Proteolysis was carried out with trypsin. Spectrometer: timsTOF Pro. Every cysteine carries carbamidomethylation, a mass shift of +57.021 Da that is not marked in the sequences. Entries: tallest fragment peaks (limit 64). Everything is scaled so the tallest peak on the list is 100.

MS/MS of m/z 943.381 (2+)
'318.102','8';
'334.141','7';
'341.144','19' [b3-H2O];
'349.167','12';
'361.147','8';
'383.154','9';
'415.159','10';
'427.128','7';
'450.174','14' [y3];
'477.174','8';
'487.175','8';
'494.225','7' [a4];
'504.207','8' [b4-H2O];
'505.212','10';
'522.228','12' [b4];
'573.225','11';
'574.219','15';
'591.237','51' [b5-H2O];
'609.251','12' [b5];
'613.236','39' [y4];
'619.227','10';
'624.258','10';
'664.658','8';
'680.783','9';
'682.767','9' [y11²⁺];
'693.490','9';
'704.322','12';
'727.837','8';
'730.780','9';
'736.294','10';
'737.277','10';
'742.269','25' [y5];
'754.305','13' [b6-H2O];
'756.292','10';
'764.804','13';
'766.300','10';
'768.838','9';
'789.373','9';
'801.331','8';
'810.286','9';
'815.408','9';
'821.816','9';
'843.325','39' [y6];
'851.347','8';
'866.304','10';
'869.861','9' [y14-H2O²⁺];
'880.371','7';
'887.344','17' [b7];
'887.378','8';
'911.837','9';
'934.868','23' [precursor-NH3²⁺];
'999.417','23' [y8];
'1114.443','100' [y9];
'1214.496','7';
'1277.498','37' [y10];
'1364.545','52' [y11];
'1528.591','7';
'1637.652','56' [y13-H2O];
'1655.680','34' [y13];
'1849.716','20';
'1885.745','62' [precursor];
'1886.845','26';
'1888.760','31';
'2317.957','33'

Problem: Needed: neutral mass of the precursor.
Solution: By the relation M = (m/z − 1.00728) × 2, M is 1884.747 Da.

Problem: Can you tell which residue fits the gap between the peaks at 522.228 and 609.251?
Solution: A residue mass of 87.032, that of serine (S), matches the observed gap of 87.023.

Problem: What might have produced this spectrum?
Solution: ETQYSYDGVTEYCDR
Est. probability: 99%

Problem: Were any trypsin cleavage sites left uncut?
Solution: Missed sites: 0.

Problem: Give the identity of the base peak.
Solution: m/z 1114.443 = y9; the last 9 residues (DGVTEYCDR), charge 1+.